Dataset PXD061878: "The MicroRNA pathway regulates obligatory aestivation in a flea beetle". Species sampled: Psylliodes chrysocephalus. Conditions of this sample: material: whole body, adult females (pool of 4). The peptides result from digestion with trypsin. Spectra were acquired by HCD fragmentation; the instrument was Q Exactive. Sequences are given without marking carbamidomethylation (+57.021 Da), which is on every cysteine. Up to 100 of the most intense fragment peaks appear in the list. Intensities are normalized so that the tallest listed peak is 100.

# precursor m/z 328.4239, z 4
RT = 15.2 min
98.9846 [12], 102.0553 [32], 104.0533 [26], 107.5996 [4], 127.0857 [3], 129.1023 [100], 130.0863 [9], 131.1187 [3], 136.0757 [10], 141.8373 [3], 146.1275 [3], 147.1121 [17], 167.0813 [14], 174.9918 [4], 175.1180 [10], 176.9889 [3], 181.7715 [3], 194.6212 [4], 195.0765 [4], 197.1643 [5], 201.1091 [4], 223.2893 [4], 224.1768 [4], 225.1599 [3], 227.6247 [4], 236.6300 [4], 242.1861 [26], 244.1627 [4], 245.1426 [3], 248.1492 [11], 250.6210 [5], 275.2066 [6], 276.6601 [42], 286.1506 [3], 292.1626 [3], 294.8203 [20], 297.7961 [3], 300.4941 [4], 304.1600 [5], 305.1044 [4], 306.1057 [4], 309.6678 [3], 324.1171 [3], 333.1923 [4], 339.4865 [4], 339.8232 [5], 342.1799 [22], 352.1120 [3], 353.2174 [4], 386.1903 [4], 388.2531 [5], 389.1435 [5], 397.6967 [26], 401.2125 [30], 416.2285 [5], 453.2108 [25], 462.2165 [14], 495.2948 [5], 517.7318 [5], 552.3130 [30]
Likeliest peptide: KLEQEMGGYKK (near certain, 99%)
Modified residues: none; Monoisotopic mass: 1309.6700 Da; Precursor error: -2.7 ppm; Backbone bonds with an ion: 6 of 10; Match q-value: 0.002; Protein's organism: Psylliodes chrysocephalus; Neutral mass: 1309.666 Da; Order not shown by the fragments: K1-L2, E3-E5, G8-Y9
What each peak is:
mz,ion
147.1121,y1
275.2066,y2
495.2948,y4
248.1492,y4²⁺
552.3130,y5
276.6601,y5²⁺
342.1799,y6²⁺
242.1861,b2
129.1023,y1-H2O
130.0863,y1-NH3
397.6967,y7-H2O²⁺
462.2165,y8-NH3²⁺
224.1768,b2-H2O
225.1599,b2-NH3
353.2174,b3-H2O
292.1626,internal YK
102.0553,imm. E
104.0533,imm. M
136.0757,imm. Y